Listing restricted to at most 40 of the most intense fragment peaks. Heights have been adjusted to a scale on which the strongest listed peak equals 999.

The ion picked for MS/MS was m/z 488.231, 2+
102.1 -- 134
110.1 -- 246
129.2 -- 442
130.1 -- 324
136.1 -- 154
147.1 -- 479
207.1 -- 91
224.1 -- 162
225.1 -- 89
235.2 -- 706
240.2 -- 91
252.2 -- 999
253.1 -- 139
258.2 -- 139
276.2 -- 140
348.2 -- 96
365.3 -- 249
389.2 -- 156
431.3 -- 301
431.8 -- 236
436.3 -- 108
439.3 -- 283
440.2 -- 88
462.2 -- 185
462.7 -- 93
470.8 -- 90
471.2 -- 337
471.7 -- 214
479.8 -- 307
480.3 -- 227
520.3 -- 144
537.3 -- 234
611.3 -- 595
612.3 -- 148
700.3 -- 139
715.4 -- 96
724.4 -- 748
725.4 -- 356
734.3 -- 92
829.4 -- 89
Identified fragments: [(110.1, "H immonium"), (129.2, "y1-H2O"), (136.1, "Y immonium"), (147.1, "y1"), (224.1, "a2"), (235.2, "b2-NH3"), (252.2, "b2"), (258.2, "y2-H2O"), (276.2, "y2"), (348.2, "b3-NH3"), (365.3, "b3"), (431.3, "y7++"), (439.3, "y3"), (440.2, "y3 isotope"), (520.3, "b5-NH3"), (537.3, "b5"), (611.3, "y5"), (612.3, "y5 isotope"), (700.3, "b6"), (724.4, "y6"), (725.4, "y6 isotope"), (829.4, "b7")]
Sequence: NHLGDYEK 99%
Modified residues: none | Elemental formula: C42H62N12O15 | Calculated mass: 974.4458 Da | Bonds covered: 6 of 7 | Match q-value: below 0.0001 | From protein: NACHT domain-containing protein (Nmar_1472, A9A4R4) | Position in protein: 591-598 | Taxon: Nitrosopumilus maritimus | Precursor neutral mass: 974.447 Da | Order not fixed by the main ion series: G4-D5

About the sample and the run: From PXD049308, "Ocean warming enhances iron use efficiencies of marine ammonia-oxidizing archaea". Sample organism: Nitrosopumilus maritimus SCM1. Sample details: strain: SCM1; material: whole cells; medium: trace metal clean medium with 1 mM ammonia. Cleavage enzyme: trypsin. For these measurements the instrument was Orbitrap Fusion. MS2 resolution: low (0.5 m/z tolerance).